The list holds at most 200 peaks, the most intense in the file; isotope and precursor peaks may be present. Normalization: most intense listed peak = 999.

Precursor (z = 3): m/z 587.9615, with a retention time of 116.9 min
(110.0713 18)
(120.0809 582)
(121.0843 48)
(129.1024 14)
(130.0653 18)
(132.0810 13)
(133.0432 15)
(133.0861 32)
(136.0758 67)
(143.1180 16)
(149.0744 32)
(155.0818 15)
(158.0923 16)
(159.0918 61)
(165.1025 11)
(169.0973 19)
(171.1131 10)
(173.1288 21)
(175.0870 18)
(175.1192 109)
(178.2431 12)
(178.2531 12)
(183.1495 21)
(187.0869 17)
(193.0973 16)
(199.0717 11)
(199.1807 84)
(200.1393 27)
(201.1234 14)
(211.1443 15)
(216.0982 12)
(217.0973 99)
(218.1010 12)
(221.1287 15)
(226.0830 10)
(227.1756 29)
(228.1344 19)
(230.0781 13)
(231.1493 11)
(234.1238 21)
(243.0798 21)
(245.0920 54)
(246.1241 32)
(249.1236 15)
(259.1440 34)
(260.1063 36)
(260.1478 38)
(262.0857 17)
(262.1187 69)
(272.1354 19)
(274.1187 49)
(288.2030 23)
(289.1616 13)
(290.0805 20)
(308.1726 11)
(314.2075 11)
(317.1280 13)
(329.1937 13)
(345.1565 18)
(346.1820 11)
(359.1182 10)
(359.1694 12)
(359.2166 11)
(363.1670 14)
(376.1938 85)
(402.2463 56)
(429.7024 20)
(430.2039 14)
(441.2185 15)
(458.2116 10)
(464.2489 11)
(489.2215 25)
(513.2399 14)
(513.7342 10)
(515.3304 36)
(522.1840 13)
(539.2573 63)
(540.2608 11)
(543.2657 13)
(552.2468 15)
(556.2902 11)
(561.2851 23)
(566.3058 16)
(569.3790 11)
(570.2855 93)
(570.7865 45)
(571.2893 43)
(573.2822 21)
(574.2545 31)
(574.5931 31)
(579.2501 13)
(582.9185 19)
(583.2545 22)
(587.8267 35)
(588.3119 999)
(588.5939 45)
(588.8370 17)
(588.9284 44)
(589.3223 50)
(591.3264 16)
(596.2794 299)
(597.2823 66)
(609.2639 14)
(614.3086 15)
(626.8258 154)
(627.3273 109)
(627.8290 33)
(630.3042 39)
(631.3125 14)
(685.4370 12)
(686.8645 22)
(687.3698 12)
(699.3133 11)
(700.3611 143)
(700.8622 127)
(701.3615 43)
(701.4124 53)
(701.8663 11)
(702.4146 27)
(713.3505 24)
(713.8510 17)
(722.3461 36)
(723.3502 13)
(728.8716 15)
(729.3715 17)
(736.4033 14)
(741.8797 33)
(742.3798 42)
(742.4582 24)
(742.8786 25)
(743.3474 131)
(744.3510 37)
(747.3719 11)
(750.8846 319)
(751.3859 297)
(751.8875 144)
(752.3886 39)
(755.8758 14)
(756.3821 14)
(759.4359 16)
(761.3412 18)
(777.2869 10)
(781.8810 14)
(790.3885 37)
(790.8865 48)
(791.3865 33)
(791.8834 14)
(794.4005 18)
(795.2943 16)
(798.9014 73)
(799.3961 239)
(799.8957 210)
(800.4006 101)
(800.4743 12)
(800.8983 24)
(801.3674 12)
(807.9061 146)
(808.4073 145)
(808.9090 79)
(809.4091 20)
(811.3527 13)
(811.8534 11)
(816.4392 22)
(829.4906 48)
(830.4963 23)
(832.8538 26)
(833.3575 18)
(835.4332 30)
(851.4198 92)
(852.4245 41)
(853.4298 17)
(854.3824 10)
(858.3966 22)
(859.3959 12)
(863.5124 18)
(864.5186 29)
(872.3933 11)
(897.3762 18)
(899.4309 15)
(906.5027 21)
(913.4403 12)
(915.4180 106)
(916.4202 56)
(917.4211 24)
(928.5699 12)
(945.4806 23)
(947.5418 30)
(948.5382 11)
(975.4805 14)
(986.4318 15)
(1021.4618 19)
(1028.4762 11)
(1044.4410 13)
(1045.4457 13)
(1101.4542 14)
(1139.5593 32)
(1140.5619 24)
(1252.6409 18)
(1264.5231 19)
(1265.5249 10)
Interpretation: FNTFIH[+57.0215]EDIWNIR - strong
Elemental formula: C82H116N22O22; Calculated monoisotopic mass: 1760.8635 Da; Precursor error: -0.4 ppm; Explained intensity: 44%; Cleavages seen: 11 of 12; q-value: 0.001; From protein: Ribonuclease 4 (RNASE4, P34096); Residues: 70-82; Species: Homo sapiens; Precursor neutral mass: 1760.863 Da; Stretches of unproven order: I9-W10
Fragment assignments: 175.1192 [y1]; 288.2030 [y2]; 402.2463 [y3]; 701.4124 [y5]; 816.4392 [y6]; 945.4806 [y7]; 1139.5593 [y8]; 570.2855 [y8++]; 1252.6409 [y9]; 626.8258 [y9++]; 700.3611 [y10++]; 750.8846 [y11++]; 807.9061 [y12++]; 262.1187 [b2]; 363.1670 [b3]; 158.0923 [y1-NH3]; 741.8797 [y11-H2O++]; 798.9014 [y12-H2O++]; 245.0920 [b2-NH3]; 345.1565 [b3-H2O]; 799.3961 [b6-H2O]; 1044.4410 [b8-NH3]; 234.1238 [a2]; 200.1393 [internal NI-CO]; 216.0982 [internal NT]; 221.1287 [internal TF-CO]; 228.1344 [internal NI]; 249.1236 [internal TF]; 308.1726 [internal IH[+57.0215]]; 556.2902 [internal TFIH[+57.0215]]; 110.0713 [imm(H)]; 120.0809 [imm(F)]; 159.0918 [imm(W)]; 121.0843 [imm(F) iso1]; 570.7865 [y8++ iso1]; 571.2893 [y8++ iso2]; 627.3273 [y9++ iso1]; 627.8290 [y9++ iso2]; 700.8622 [y10++ iso1]; 701.3615 [y10++ iso2]; 701.8663 [y10++ iso3]; 702.4146 [y5 iso1]; 742.3798 [y11-H2O++ iso1]; 742.8786 [y11-H2O++ iso2]; 751.3859 [y11++ iso1]; 751.8875 [y11++ iso2]; 752.3886 [y11++ iso3]; 800.4006 [b6-H2O iso1]; 808.4073 [y12++ iso1]; 808.9090 [y12++ iso2]; 809.4091 [y12++ iso3]; 1045.4457 [b8-NH3 iso1]; 1140.5619 [y8 iso1]

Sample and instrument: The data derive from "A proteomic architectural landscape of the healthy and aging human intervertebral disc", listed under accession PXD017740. In terms of species, the sample is from Homo sapiens. The sample: material: intervertebral disc; extract: 4M guanidine hydrochloride extract, tryptic peptides; fraction: high pH reversed-phase fraction 2. Protein digestion was performed with trypsin. How were the spectra acquired? On Orbitrap Fusion Lumos, using HCD.